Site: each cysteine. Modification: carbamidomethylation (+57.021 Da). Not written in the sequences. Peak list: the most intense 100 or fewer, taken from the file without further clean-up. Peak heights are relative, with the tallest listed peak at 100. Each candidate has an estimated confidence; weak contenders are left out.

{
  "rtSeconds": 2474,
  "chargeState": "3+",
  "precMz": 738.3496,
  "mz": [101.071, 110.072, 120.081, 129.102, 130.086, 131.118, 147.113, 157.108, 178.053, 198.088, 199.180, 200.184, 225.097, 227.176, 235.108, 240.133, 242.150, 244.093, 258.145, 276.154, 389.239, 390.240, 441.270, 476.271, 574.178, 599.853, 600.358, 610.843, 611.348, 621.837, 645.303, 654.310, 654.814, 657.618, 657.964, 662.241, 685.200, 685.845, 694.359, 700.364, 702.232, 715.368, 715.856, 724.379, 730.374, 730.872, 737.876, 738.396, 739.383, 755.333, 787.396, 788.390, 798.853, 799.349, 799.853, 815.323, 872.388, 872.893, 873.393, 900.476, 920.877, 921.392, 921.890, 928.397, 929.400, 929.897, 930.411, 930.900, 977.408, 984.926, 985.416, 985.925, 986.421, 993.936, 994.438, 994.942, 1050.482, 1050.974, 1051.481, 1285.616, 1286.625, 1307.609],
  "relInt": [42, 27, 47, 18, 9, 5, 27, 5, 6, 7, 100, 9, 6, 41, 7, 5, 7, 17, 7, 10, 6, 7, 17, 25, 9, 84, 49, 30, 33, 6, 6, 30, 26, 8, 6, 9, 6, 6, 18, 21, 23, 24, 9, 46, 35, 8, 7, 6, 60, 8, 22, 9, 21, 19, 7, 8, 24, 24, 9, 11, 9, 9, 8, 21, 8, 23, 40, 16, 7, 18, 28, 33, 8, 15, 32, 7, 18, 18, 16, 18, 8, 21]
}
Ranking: {"ILQDFSSDPSSNLSSHSLEK plus a sodium ion in place of a proton (+21.982 Da), site not determined": "good"}
Protein match: Extracellular serine/threonine protein kinase FAM20C (FAM20C, Q8IXL6); Residues: 90-109; Taxon: Homo sapiens; Observed mass: 2212.027 Da
Interpreted peaks:
* 101.071 = Q immonium
* 110.072 = H immonium
* 120.081 = F immonium
* 129.102 = y1-H2O
* 130.086 = y1-NH3
* 147.113 = y1
* 199.180 = a2
* 200.184 = a2 iso1
* 225.097 = internal-SH
* 227.176 = b2
* 235.108 = internal-FS
* 242.150 = internal-LQ
* 244.093 = internal-QD
* 258.145 = y2-H2O
* 276.154 = y2
* 389.239 = y3
* 476.271 = y4
* 700.364 = y6
* 755.333 = y14++
* 787.396 = y7
* 798.853 = y15++
* 799.349 = y15++ iso1
* 799.853 = y15++ iso2
* 872.388 = y16++
* 872.893 = y16++ iso1
* 873.393 = y16++ iso2
* 900.476 = y8
* 921.392 = y17-NH3++
* 921.890 = y17-NH3++ iso1
* 928.397 = b8
* 929.400 = b8 iso1
* 929.897 = y17++
* 984.926 = y18-H2O++
* 985.416 = y18-NH3++
* 985.925 = y18-NH3++ iso1
* 986.421 = y18-NH3++ iso2
* 993.936 = y18++
* 994.438 = y18++ iso1
* 994.942 = y18++ iso2
* 1050.482 = y19++
* 1050.974 = y19++ iso1
* 1051.481 = y19++ iso2
* 1285.616 = y12
* 1286.625 = y12 iso1

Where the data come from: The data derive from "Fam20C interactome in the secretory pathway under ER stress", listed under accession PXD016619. The sample material stems from Homo sapiens. Recorded for this sample: strain: HepG2; material: cells; genotype: FLAG-tagged Fam20C overexpression; extract: anti-FLAG immunoprecipitation, in-gel digest. The protease here was trypsin. Spectra from Q Exactive, fragmentation method HCD.